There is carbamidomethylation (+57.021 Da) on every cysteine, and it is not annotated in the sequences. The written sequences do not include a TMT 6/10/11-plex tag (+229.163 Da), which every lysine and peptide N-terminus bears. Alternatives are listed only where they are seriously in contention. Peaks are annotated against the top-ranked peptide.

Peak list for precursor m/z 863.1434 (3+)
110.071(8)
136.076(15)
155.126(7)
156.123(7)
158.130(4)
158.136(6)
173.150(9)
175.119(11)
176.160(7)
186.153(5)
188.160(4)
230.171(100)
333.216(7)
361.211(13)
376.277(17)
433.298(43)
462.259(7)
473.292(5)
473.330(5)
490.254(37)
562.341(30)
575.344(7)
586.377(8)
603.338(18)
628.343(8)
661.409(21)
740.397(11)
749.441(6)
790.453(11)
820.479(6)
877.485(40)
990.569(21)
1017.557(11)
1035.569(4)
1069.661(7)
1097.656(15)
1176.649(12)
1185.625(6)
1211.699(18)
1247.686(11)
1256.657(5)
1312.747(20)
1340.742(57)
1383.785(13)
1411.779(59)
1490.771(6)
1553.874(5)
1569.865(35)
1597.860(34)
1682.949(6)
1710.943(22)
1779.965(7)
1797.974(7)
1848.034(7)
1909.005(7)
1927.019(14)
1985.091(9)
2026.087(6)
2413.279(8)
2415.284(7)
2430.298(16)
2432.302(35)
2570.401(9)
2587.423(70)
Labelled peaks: y1+ 376.277, y2+ 433.298, y3+ 562.341, y4+ 661.409, y5+ 790.453, y6+ 877.485, y7+ 990.569, y8+ 1176.649, y9+ 1247.686, y11+ 1490.771, y12+ 1848.034, y13+ 1985.091, b1+ 361.211, b2+ 490.254, b3+ 603.338, b4+ 740.397, b5+ 1097.656, b6+ 1211.699, b7+ 1340.742, b8+ 1411.779, b9+ 1597.860, b10+ 1710.943, b11+ 1797.974, b12+ 1927.019, b13+ 2026.087, b11-H2O+ 1779.965, b12-H2O+ 1909.005, a1+ 333.216, a2+ 462.259, a3+ 575.344, a5+ 1069.661, a7+ 1312.747, a8+ 1383.785, a9+ 1569.865, a10+ 1682.949, precursor+ 2587.423, H immonium 110.071, whole tag 230.171
Interpretation: MEIHKNEAWLSEVEGK
Certainty: 99%
PTMs: only the fixed ones
Monoisotopic mass: 2586.4084 Da
Matched intensity: 79%
Backbone bonds with an ion: 15 of 15
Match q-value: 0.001
From protein: Formin-binding protein 1-like (FNBP1L, Q5T0N5)
Protein positions: 463-478

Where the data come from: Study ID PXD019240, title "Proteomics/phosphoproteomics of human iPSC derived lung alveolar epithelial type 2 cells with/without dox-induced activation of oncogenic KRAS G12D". This sample is of Homo sapiens origin. The sample: strain: iPSC line with NKX2-1 GFP and SFTPC tdTomato reporters; material: iPSC-derived alveolar epithelial type 2 cells; genotype: doxycycline-inducible KRAS G12D in AAVS1; extract: whole proteome; tmt mix: doxycycline vs vehicle. Proteolysis was carried out with trypsin. The peptides were measured on Q Exactive HF-X. Processing: isotope clusters collapsed and converted to charge 1; other peaks left as measured.